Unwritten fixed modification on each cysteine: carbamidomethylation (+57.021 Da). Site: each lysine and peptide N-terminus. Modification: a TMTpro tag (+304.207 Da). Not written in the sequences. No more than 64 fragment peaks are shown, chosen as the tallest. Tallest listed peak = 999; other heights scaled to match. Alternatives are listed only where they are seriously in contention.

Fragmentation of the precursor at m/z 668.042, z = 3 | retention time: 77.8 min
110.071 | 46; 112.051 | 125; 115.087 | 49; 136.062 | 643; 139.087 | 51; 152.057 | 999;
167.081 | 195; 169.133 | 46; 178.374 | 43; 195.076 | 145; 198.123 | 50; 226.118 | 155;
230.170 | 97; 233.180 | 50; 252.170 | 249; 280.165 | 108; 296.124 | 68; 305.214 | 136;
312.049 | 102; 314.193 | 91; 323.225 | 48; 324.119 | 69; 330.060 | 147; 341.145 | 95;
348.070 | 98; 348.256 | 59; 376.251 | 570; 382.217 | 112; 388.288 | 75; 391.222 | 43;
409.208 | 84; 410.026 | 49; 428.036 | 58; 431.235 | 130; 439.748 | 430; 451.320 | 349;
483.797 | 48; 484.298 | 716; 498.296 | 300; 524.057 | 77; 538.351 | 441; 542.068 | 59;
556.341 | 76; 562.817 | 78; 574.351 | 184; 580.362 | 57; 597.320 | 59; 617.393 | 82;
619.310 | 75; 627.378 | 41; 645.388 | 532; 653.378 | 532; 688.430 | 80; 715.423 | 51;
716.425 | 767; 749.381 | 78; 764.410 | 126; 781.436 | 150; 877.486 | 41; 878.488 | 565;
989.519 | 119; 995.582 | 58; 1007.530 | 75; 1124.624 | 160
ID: AHFPNPRPDTNK
Assignment confidence: 90%
Mods: only the fixed ones; Intensity explained: 26%; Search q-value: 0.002; Protein match: Centrosomal protein of 85 kDa (Cep85, Q8BMK0); Residues: 204-215
Explained peaks:
110.071: imm(H)
305.214: intact tag
348.256: a1
376.251: b1
382.217: y4-H2O++
391.222: y4++
431.235: y5-NH3++
439.748: y5++
451.320: y1
562.817: b7++
764.410: y4-NH3
781.436: y4
878.488: y5
1124.624: b7

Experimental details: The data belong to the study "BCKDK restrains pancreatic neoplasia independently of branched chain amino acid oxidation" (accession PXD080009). Sample from Mus musculus. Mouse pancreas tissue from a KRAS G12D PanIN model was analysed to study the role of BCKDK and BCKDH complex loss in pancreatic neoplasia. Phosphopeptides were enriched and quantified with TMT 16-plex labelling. Protease used: trypsin. Instrument: Orbitrap Fusion Lumos, HCD.